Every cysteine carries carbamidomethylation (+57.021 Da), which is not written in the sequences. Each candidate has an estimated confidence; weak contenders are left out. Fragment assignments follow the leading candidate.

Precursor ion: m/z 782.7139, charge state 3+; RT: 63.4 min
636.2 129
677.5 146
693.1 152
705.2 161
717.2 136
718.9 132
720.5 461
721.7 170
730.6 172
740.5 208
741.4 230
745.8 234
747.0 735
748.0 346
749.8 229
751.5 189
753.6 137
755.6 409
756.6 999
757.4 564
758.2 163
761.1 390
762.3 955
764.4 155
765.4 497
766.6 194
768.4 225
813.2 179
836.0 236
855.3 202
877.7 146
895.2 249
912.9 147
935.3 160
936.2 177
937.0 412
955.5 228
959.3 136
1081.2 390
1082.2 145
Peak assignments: 636.2 (y11^2) | 693.1 (y12^2 +L) | 895.2 (y15^2 +YQL) | 959.3 (y16^2 +Q) | 1081.2 (y18^2 +DE) | 764.4 (b14^2) | 755.6 (b14-H2O^2)
Peptide matches:
#1 LADEQYQLLSSAHAVEMFHR with an M+1 precursor (prob. 0.35)
#2 anything else (prob. 0.65)

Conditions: The digestion used trypsin. The fragmentation method was CID. Low-resolution MS/MS; allow 0.5 m/z on fragment masses.